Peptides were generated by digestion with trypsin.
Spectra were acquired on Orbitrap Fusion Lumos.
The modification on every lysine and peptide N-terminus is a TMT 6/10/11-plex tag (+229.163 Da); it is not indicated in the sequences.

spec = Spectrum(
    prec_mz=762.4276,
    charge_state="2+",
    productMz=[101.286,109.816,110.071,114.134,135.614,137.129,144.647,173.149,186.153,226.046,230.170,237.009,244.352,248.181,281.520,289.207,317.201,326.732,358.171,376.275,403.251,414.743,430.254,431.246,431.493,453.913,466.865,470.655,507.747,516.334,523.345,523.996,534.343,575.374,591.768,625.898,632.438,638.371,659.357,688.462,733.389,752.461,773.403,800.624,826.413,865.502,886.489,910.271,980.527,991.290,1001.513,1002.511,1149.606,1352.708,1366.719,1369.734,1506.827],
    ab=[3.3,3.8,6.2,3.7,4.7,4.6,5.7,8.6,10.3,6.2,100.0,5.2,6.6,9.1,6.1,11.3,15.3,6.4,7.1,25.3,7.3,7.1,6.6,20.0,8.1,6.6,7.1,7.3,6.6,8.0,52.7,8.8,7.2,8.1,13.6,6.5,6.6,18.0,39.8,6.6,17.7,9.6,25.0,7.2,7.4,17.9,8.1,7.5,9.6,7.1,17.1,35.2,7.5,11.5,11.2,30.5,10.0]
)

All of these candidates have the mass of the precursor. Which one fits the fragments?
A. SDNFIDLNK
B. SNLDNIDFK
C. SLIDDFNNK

Answer: B

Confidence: 0.99
Marked peaks:
ion	m/z
intact tag	230.170
y2	523.345
b4	659.357
y1	376.275
b5	773.403
b2	431.246
y3	638.371
y5	865.502
b7	1001.513
b1	317.201
a1	289.207
y6	980.527
b6	886.489
a3	516.334
a2	403.251